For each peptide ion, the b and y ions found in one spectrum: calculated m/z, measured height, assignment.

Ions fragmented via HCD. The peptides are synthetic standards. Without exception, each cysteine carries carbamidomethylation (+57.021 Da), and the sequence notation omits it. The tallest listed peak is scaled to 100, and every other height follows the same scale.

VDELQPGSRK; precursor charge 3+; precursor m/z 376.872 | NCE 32
147.113 1 y1
215.103 13 b2
224.137 1 y4++
272.664 9 y5++
303.214 1 y2
336.693 1 y6++
344.145 12 b3
390.246 3 y3
393.235 1 y7++
447.267 11 y4
457.229 2 b4
457.756 1 y8++
515.270 1 y9++
544.320 100 y5
672.379 12 y6
785.463 5 y7

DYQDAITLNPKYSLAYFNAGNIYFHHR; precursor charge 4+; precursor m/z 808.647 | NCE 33
175.119 60 y1
279.098 66 b2
298.656 11 y4++
312.178 58 y2
380.188 10 y5++
407.156 35 b3
436.730 10 y6++
449.237 50 y3
522.183 19 b4
522.262 24 y8++
557.781 19 y9++
593.220 21 b5
596.305 47 y4
614.802 20 y10++
688.336 36 y11++
733.369 19 y18+++
759.369 100 y5
769.868 21 y12++
771.383 17 y19+++
805.387 28 y13++
842.761 21 y21+++
872.453 39 y6
880.455 15 y22+++
904.134 12 y23+++
942.477 21 y24+++
986.495 29 y7
986.976 18 y16++
1043.517 69 y8
1099.550 39 y18++
1114.554 38 y9
1156.572 23 y19++
1228.597 42 y10
1263.637 20 y21++
1375.665 19 y11
1538.729 15 y12

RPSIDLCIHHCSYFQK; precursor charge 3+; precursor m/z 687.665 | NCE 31
147.113 89 y1
275.171 31 y2
341.698 8 b6++
422.240 21 y3
454.277 7 b4
485.216 48 y7++
546.785 22 b9++
553.745 28 y8++
569.304 77 b5
615.314 58 b10++
672.335 16 y5
695.329 52 b11++
738.845 67 b12++
746.845 11 y11++
820.377 100 b13++
832.366 44 y6
842.419 41 b7
893.911 72 b14++
952.943 10 y15++
955.503 66 b8
957.941 43 b15++
969.425 48 y7
1092.562 73 b9
1106.484 18 y8
1229.621 12 b10

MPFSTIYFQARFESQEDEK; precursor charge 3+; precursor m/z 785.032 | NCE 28
147.113 15 y1
229.101 12 b2
276.155 23 y2
376.169 33 b3
391.182 5 y3
463.201 5 b4
520.225 5 y4
683.815 4 y11++
838.881 55 y13++
895.423 32 y14++
945.947 36 y15++
989.463 100 y16++
1039.470 11 b17++
1062.997 67 y17++
1111.524 46 y18++

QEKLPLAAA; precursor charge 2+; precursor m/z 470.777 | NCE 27
161.092 100 y2
232.129 16 y3
258.108 7 b2
298.674 7 b5++
355.216 7 b6++
390.734 43 b7++
426.253 42 b8++
442.266 15 y5
499.287 12 b4
555.350 2 y6
596.340 5 b5
683.445 14 y7
709.424 19 b6
780.461 44 b7
812.488 5 y8
851.499 6 b8

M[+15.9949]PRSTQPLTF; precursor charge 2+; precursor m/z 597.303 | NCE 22
166.086 12 y1
267.134 50 y2
359.171 8 b6++
401.197 1 b3
407.697 33 b7++
464.239 33 b8++
477.271 39 y4
514.763 100 b9++
523.785 2 y9++
589.276 4 b5
605.329 1 y5
717.335 89 b6
927.472 58 b8
1028.519 8 b9

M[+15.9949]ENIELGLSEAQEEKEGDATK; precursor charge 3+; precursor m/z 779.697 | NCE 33
147.113 39 y1
248.160 32 y2
277.085 100 b2
319.198 38 y3
374.695 3 y7++
391.128 97 b3
434.225 5 y4
491.246 28 y5
504.212 34 b4
567.767 4 y10++
603.286 14 y11++
620.289 27 y6
633.255 15 b5
667.807 8 y12++
711.323 47 y13++
746.339 5 b6
748.384 32 y7
767.865 11 y14++
796.376 80 y15++
803.360 12 b7
852.918 54 y16++
877.426 27 y8
917.439 55 y17++
973.981 16 y18++
1006.469 35 y9
1031.003 15 y19++
1134.527 22 y10
1205.564 34 y11
1334.607 12 y12
1421.639 32 y13
1591.745 12 y15
1704.829 5 y16

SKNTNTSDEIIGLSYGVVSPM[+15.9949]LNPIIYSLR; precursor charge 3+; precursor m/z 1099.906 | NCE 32
175.119 27 y1
216.134 10 b2
288.203 8 y2
330.177 4 b3
375.235 26 y3
489.212 1 b9++
538.298 55 y4
545.268 10 b5
545.754 3 b10++
602.296 4 b11++
618.344 2 y10++
630.807 7 b12++
646.315 8 b6
651.382 25 y5
666.871 58 y11++
687.349 4 b13++
710.387 13 y12++
730.865 5 b14++
733.348 7 b7
764.466 6 y6
812.397 2 b15++
840.907 9 b16++
848.374 11 b8
861.519 100 y7
975.562 37 y8
1088.646 21 y9
1090.501 22 b10
1203.585 23 b11
1235.682 5 y10
1260.607 13 b12
1332.734 62 y11
1373.691 14 b13
1419.766 50 y12
1460.723 6 b14
1518.835 24 y13
1623.786 3 b15
1674.925 6 y15
1680.807 3 b16
1779.876 4 b17

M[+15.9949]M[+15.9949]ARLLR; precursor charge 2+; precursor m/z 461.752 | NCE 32
175.119 100 y1
288.203 11 y2
295.078 8 b2
314.716 24 y5++
388.234 13 y6++
401.287 19 y3
522.216 5 b4
748.384 9 b6

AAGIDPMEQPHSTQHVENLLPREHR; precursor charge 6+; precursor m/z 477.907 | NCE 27
143.081 16 b2
175.119 16 y1
200.103 18 b3
312.178 19 y2
313.187 15 b4
347.691 7 y5++
404.233 3 y6++
421.570 4 y10+++
428.214 22 b5
467.257 9 y11+++
509.943 4 y12+++
517.796 15 y8++
525.267 18 b6
572.636 26 y14+++
582.318 33 y9++
597.322 4 y4
618.322 21 y15+++
631.852 23 y10++
650.673 100 y16+++
656.307 4 b7
693.359 4 y17+++
700.381 17 y11++
736.374 17 y18+++
780.054 16 y19+++
814.934 5 y13++
858.450 23 y14++
926.980 4 y15++
975.506 5 y16++

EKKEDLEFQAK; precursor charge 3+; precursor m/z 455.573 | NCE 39
147.113 58 y1
218.150 100 y2
247.142 4 y4++
258.145 10 b2
315.658 1 b5++
346.208 28 y3
372.200 1 b6++
386.240 4 b3
493.277 82 y4
515.282 10 b4
554.288 1 y9++
622.320 43 y5
630.309 9 b5
735.404 6 y6
743.393 5 b6
850.430 1 y7
872.436 4 b7
979.473 3 y8